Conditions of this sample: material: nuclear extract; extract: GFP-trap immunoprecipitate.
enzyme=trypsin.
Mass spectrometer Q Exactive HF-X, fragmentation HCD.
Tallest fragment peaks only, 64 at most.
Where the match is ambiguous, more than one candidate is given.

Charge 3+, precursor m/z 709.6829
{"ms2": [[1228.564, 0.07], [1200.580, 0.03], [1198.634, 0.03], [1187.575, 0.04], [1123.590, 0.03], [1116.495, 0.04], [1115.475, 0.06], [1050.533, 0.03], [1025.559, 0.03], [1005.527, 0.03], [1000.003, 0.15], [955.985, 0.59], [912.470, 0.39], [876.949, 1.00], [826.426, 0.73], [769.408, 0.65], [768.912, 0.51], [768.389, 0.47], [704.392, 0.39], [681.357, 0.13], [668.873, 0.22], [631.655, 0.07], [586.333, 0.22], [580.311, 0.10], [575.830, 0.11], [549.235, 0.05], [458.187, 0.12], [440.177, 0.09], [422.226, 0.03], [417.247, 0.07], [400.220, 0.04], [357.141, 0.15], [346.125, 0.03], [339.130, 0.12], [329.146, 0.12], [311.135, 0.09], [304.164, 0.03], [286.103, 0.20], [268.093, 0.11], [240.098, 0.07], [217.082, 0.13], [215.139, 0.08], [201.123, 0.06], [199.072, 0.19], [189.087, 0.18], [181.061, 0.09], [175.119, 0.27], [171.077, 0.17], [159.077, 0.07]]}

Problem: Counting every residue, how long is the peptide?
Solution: Residues: 18.

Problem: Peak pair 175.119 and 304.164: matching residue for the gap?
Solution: Spacing 129.045 -> glutamate (E), residue mass 129.043.

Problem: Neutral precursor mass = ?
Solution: It comes to 2126.027 Da, via (m/z − 1.00728) × 3.

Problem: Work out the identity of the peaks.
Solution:
| m/z | ion |
|---|---|
| 175.119 | y1 +R |
| 304.164 | y2 +E |
| 417.247 | y3 +L |
| 580.311 | y4 +Y |
| 681.357 | y5 +T |
| 768.389 | y6 +S |
| 575.830 | y9^2+ +RLL |
| 668.873 | y10^2+ +W |
| 704.392 | y11^2+ +A |
| 768.912 | y12^2+ +E |
| 826.426 | y13^2+ +D |
| 876.949 | y14^2+ +T |
| 912.470 | y15^2+ +A |
| 955.985 | y16^2+ +S |
| 217.082 | b2 +ES |
| 400.220 | y3-17 |
| 199.072 | b2-18 |
| 286.103 | b3-18 |
| 357.141 | b4-18 |
| 458.187 | b5-18 |
| 1115.475 | b10-18 |
| 1228.564 | b11-18 |
| 189.087 | a2 |
| 159.077 | int. SA |
| 201.123 | int. LS |
| 346.125 | int. TDE |
| 769.408 | y12^2+ iso1 |

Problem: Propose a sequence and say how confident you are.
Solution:
- ESSATDEAWRLLSTYLER (confidence 99%)

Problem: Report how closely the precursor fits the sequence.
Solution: Compared with the calculated m/z (709.6833), the error amounts to -0.5 ppm.

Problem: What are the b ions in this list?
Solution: b2.

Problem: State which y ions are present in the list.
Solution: y1, y2, y3, y4, y5, y6, y9, y10, y11, y12, y13, y14, y15 and y16.

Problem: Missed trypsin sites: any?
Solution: Missed sites: 1, after R10.